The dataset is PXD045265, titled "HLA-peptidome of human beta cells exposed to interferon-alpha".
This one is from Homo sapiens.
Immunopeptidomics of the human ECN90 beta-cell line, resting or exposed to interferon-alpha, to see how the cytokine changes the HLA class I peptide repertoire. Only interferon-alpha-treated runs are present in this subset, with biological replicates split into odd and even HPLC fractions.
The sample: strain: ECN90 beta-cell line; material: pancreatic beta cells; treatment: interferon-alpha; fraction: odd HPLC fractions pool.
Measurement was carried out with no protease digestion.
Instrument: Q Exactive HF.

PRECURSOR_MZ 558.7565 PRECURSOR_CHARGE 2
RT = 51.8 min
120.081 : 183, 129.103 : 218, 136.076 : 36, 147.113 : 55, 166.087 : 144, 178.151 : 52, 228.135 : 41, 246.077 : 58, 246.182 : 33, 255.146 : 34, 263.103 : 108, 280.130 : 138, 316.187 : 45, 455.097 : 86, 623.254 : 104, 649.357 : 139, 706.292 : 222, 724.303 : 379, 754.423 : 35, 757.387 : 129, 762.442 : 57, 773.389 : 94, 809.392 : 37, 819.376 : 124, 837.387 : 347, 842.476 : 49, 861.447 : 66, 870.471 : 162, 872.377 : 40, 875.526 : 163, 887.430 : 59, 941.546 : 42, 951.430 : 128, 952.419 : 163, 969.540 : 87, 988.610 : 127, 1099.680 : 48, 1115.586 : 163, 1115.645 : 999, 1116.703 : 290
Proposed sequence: KMM(+15.99)SETLNF
Reliability: 55%
Lower-ranked matches: KM(+15.99)MSETLNF 40%
These differ only in where the modification sits.
Source protein: Carboxypeptidase E (CPE, P16870)
Organism: Homo sapiens
Assigned peaks (best match):
724.303 b6
837.387 b7
706.292 b6-H2O
120.081 immonium F
166.087 y1
280.130 y2
951.430 b8
819.376 b7-H2O
263.103 y2-NH3
623.254 b5
773.389 b7-CH4SO
887.430 b8-CH4SO
809.392 a7